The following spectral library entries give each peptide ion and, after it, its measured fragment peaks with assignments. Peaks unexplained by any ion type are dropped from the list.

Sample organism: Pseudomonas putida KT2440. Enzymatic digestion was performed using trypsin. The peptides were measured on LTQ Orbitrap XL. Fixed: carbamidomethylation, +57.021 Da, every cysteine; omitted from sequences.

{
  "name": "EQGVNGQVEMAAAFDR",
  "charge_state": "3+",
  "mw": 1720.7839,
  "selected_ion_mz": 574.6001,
  "data": [[120.081, 667, "F immonium"], [175.119, 702, "y1+"], [437.214, 239, "y3+"], [508.252, 551, "y4+"], [579.287, 892, "y5+"], [650.323, 1000, "y6+"], [713.314, 148, "b7+"], [781.361, 669, "y7+"], [910.408, 574, "y8+"], [923.424, 63, "b9-H2O+"], [941.436, 62, "b9+"]]
}
Confidence in the match: firm, 99%

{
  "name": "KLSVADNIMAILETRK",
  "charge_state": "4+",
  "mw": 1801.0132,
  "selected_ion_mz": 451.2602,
  "data": [[129.102, 79, "y1-H2O+"], [175.090, 162, "internal MA-CO"], [203.085, 259, "internal MA"], [323.697, 188, "y5++"], [380.240, 304, "y6++"], [404.259, 207, "y3+"], [415.758, 614, "y7++"], [428.284, 333, "b4+"], [481.276, 577, "y8++"], [533.303, 509, "y4+"], [646.386, 1000, "y5+"], [728.391, 280, "b7+"], [759.477, 277, "y6+"], [830.504, 507, "y7+"]]
}
Confidence in the match: firm, 99%

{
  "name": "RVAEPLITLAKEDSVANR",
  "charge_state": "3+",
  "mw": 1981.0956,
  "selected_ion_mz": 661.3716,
  "data": [[175.119, 308, "y1+"], [431.761, 332, "b8-H2O++"], [440.764, 428, "b8++"], [456.256, 172, "b4+"], [459.735, 183, "y8++"], [546.300, 297, "y5+"], [655.365, 71, "parent-H2O+++"], [655.699, 256, "parent-NH3+++"], [666.390, 737, "b6+"], [779.480, 268, "b7+"], [790.368, 1000, "y7+"], [862.516, 269, "b8-H2O+"], [880.526, 309, "b8+"], [918.458, 505, "y8+"], [989.498, 519, "y9+"], [1064.649, 290, "b10+"]]
}
Confidence in the match: firm, 99%